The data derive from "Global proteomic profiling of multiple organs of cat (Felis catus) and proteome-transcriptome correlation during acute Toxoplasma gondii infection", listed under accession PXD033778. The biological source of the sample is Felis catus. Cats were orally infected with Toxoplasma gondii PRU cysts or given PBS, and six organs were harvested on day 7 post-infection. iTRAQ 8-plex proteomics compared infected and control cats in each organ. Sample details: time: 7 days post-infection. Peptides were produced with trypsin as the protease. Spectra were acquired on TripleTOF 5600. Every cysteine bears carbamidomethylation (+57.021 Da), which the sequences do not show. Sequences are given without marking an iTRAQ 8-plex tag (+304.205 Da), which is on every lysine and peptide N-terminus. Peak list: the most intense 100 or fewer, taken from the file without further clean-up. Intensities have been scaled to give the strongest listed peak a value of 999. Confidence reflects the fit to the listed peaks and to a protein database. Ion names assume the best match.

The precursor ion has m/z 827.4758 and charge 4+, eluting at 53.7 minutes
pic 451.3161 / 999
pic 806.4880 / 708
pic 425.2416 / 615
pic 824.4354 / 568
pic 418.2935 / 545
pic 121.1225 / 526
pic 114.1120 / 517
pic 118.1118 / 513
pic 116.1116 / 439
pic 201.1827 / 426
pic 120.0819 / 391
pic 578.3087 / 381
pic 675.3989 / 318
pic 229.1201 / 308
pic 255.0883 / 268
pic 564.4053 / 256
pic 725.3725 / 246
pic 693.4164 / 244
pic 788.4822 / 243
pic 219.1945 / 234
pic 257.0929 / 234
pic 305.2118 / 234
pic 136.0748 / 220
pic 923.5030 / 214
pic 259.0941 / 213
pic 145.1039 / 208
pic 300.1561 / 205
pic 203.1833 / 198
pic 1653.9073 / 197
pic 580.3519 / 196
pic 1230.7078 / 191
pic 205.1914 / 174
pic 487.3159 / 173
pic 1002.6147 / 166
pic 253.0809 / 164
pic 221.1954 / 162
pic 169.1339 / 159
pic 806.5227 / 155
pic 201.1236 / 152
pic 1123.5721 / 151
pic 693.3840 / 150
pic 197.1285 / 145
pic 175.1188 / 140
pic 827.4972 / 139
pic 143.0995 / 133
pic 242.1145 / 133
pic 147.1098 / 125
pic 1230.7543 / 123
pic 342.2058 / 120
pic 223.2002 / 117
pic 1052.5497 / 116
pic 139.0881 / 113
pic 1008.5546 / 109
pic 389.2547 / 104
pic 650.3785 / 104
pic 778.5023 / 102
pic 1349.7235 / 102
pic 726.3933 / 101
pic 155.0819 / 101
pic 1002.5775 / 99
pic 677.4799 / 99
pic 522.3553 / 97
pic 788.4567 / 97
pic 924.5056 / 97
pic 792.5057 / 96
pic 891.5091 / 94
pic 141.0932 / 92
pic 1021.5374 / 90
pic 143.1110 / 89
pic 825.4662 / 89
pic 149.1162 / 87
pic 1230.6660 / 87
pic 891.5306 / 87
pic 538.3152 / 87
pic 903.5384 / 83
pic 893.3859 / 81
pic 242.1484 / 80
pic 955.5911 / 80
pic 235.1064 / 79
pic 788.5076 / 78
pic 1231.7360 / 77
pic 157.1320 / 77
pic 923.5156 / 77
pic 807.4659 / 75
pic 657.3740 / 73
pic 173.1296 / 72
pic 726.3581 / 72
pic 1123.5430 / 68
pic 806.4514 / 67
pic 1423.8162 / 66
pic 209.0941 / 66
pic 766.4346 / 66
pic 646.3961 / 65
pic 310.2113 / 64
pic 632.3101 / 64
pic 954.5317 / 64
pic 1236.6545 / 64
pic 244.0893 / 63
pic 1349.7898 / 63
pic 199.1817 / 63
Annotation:
m/z 451.3161: y_1
m/z 564.4053: y_2
m/z 677.4799: y_3
m/z 792.5057: y_4
m/z 955.5911: y_5
m/z 1423.8162: y_10
m/z 418.2935: b_1
m/z 693.4164: b_4
m/z 806.4880: b_5
m/z 903.5384: b_6
m/z 1002.6147: b_7
m/z 1230.7078: b_9
m/z 487.3159: b_2-18
m/z 675.3989: b_4-18
m/z 788.4822: b_5-18
m/z 242.1145: int. PGS
m/z 300.1561: int. IDA
m/z 310.2113: int. LPV
m/z 136.0748: immonium Y
m/z 305.2118: tag ion
m/z 114.1120: tag reporter
m/z 116.1116: tag reporter
m/z 118.1118: tag reporter
m/z 121.1225: tag reporter
Peptide candidates:
#1 ISTSLPVLDLIDAIQPGSINYDLLK - 0.99
PTMs: only the fixed ones
Formula: C137[13C]14H252N34[15N]2O45
Mass error: -6.2 ppm
Intensity explained: 39%
Bonds covered: 12 of 24
Species: Felis catus
Order taken from the database: S2-S4, L8-D9, L10-Q15, P16-N20